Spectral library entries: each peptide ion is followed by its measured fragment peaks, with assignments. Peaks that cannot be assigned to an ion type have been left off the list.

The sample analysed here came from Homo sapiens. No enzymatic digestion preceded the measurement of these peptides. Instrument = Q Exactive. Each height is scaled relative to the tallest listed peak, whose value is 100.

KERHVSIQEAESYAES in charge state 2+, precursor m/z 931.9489
201.09[5] "int. EA"
217.08[5] "y_2-H2O"
451.18[4] "y_4-H2O"
650.37[14] "b_5"
805.90[4] "b_14-H2O++"
850.49[11] "b_7"
870.41[5] "b_15-H2O++"
870.90[5] "b_15-NH3++"
978.55[8] "b_8"
1107.59[11] "b_9"
1307.67[41] "b_11"
1376.69[31] "b_12-H2O"
1394.71[26] "b_12"
1529.77[24] "a_13"
1539.75[35] "b_13-H2O"
1557.78[48] "b_13"
1628.80[88] "b_14"
1757.84[100] "b_15"
Estimated confidence: secure

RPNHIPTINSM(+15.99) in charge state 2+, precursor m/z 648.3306
166.05[16] "y_1"
253.09[27] "y_2"
349.12[6] "y_3-H2O"
350.10[10] "y_3-NH3"
367.13[12] "y_3"
426.23[6] "int. PTIN"
505.26[13] "b_4"
590.35[38] "a_5"
614.31[6] "y_6-CH4SO"
618.35[100] "b_5"
661.29[11] "y_6-NH3"
678.31[32] "y_6"
798.43[15] "b_7-H2O"
816.45[26] "b_7"
901.54[29] "a_8"
929.53[27] "b_8"
1015.58[8] "a_9"
1043.57[57] "b_9"
1102.61[8] "a_10"
1112.59[13] "b_10-H2O"
1130.61[12] "b_10"
Estimated confidence: secure

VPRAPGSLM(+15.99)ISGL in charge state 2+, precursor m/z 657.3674
132.10[13] "y_1"
201.12[5] "int. SL"
233.13[5] "int. LM(+15.99)-CO"
254.16[9] "int. PR"
261.13[6] "int. LM(+15.99)"
276.16[5] "y_3"
389.73[10] "b_8++"
424.27[7] "b_4"
479.27[25] "int. PRAPG"
563.31[8] "b_11++"
625.36[5] "precursor-CH4SO++"
648.36[7] "precursor-H2O++"
665.37[6] "b_7"
750.46[5] "a_8"
778.46[28] "b_8"
861.49[8] "b_9-CH4SO"
925.49[100] "b_9"
1010.58[9] "a_10"
1038.57[13] "b_10"
Estimated confidence: secure